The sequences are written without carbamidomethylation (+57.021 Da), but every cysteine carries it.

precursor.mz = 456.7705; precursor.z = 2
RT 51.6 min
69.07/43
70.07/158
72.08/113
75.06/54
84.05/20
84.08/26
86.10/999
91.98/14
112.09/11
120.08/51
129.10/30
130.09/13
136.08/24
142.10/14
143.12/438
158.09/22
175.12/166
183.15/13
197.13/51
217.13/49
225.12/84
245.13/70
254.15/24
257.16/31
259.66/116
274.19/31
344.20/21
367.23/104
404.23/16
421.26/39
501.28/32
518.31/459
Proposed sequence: [-17.0265]-QLGIPFVR 0.99
PTMs: cyclisation to pyroglutamate on the N-terminus
Elemental formula: C44H69N11O10
Theoretical neutral mass: 911.5229 Da
Error: +3.9 ppm
Cleavages seen: 5 of 7
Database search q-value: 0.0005
Protein's organism: Vibrio anguillarum
Order not fixed by the main ion series: Q1-L2, G3-I4
Peak identities: L/I immonium = 86.10, y4 = 518.31, y1 = 175.12, P immonium = 70.07, y4++ = 259.66, V immonium = 72.08, b2 = 225.12, int PF = 245.13, F immonium = 120.08, a2 = 197.13, int PF-CO = 217.13, y3 = 421.26, y4-NH3 = 501.28, y2-NH3 = 257.16, y2 = 274.19, a3 = 254.15, y1-NH3 = 158.09, int PFV = 344.20, a1 = 84.05, y3-NH3 = 404.23, R-NH3 immonium = 112.09

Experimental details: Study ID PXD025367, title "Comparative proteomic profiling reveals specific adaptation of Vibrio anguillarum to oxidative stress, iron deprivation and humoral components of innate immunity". Species: Vibrio anguillarum. For digestion, trypsin was used. Instrument used: Q Exactive. Fragmentation used: HCD.